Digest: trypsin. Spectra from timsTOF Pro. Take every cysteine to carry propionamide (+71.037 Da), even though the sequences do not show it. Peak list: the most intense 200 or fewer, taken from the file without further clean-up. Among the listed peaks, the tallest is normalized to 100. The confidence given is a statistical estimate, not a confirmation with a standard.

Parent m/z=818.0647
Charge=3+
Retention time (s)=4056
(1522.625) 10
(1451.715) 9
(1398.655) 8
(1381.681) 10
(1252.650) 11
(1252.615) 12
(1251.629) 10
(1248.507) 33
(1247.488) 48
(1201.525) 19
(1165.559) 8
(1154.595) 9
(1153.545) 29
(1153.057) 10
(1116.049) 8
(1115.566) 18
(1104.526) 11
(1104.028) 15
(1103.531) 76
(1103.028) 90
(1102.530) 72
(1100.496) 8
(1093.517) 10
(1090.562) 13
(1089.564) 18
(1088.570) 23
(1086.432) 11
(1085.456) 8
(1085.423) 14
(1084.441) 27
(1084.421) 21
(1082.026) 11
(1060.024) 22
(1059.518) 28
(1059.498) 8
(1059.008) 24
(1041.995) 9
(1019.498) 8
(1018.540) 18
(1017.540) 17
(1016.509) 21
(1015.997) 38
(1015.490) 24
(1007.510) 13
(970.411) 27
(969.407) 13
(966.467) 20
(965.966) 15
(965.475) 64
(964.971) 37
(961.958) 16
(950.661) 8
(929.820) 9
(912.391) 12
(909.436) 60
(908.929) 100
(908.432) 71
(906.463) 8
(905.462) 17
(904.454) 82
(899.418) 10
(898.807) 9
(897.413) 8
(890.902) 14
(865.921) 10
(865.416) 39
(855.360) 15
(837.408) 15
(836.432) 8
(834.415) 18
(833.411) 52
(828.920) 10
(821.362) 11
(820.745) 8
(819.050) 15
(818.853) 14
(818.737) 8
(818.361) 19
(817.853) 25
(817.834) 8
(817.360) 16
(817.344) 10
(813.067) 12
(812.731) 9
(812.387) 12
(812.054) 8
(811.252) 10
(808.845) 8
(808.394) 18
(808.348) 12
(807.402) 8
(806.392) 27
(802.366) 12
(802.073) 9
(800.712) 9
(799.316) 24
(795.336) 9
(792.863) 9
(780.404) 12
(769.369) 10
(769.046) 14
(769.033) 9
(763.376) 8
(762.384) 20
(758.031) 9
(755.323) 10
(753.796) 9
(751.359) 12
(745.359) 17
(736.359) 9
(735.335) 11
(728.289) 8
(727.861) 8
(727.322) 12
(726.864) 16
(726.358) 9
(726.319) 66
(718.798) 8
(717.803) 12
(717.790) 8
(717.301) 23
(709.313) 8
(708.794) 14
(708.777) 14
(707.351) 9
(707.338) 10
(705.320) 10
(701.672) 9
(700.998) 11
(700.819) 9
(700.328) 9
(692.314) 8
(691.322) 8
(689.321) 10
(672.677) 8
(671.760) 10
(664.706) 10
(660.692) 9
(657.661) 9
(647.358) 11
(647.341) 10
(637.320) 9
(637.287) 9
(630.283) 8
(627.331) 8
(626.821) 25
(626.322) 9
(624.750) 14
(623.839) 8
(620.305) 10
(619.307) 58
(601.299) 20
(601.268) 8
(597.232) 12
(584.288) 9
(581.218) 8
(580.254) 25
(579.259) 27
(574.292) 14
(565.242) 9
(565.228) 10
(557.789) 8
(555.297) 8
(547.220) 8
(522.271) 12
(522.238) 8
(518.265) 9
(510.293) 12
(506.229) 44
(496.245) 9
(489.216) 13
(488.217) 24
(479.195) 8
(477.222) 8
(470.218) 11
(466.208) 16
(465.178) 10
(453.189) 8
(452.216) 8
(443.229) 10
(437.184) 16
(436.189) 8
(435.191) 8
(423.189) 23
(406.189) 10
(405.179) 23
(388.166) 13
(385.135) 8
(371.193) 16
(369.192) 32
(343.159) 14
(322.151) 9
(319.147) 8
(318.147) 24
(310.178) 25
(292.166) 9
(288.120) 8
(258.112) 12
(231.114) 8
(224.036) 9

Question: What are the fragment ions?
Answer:
* 310.178 = y2 +YK
* 510.293 = y4 +TV
* 647.358 = y5 +H
* 762.384 = y6 +D
* 833.411 = y7 +A
* 904.454 = y8 +A
* 1017.540 = y9 +L
* 1088.570 = y10 +A
* 1251.629 = y11 +Y
* 626.322 = y11++
* 1451.715 = y13 +AE
* 726.358 = y13++
* 908.432 = y17++
* 964.971 = y18++ +I
* 1015.490 = y19++ +T
* 1059.008 = y20++ +S
* 1102.530 = y21++ +S
* 1153.057 = y22++ +T
* 423.189 = b4
* 637.320 = b6 +TI
* 1201.525 = b12
* 1153.545 = b22++
* 292.166 = y2-H2O
* 745.359 = y6-NH3
* 899.418 = y17-H2O++
* 1093.517 = y21-H2O++
* 231.114 = b2-H2O
* 318.147 = b3-H2O
* 405.179 = b4-H2O
* 506.229 = b5-H2O
* 619.307 = b6-H2O
* 763.376 = b8-H2O
* 812.054 = prec-H2O+++
* 371.193 = int(LAAD)
* 435.191 = int(AEYA)
* 319.147 = b3-H2O 13C
* 620.305 = b6-H2O 13C
* 812.387 = prec-H2O+++ 13C
* 834.415 = y7 13C
* 905.462 = y8 13C
* 906.463 = y8 13C2
* 908.929 = y17++ 13C
* 909.436 = y17++ 13C2
* 965.475 = y18++ 13C
* 1015.997 = y19++ 13C
* 1018.540 = y9 13C
* 1059.518 = y20++ 13C
* 1060.024 = y20++ 13C2
* 1089.564 = y10 13C
* 1090.562 = y10 13C2
* 1103.028 = y21++ 13C
* 1103.531 = y21++ 13C2
* 1104.028 = y21++ 13C3

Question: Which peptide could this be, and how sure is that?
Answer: FTSSTISGGYAEYALAADHTVYK (secure, 99%)

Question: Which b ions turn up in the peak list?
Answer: b4, b6, b12 and b22.